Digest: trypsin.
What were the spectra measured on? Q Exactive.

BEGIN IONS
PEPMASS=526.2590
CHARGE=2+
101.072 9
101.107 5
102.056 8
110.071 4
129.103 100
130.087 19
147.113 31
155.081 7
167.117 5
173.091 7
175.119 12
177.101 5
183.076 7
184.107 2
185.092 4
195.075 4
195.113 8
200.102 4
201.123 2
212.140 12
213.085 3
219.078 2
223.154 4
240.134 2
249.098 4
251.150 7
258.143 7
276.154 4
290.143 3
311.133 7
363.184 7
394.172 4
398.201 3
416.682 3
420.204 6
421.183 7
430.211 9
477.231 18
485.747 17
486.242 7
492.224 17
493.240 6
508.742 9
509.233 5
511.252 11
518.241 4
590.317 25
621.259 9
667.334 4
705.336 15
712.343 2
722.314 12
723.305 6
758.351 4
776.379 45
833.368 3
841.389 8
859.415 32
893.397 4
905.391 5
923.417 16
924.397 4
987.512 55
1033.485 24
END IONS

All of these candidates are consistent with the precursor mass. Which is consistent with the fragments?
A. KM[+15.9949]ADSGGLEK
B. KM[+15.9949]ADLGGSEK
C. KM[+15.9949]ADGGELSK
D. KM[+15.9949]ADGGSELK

Option B. Ion matches (b and y): 7 for A, 10 for B, 6 for C and 6 for D.

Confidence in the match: 99%
Assigned peaks:
- a(1), 101.107
- imm. E, 102.056
- y(1)-H2O, 129.103
- y(1)-NH3, 130.087
- y(1), 147.113
- b(2)-CH4SO, 212.140
- y(2)-H2O, 258.143
- y(2), 276.154
- y(3), 363.184
- b(4)-CH4SO, 398.201
- y(4), 420.204
- y(5), 477.231
- y(6), 590.317
- y(7), 705.336
- b(8)-H2O, 758.351
- y(8), 776.379
- y(9)-CH4SO, 859.415
- b(9), 905.391
- y(9), 923.417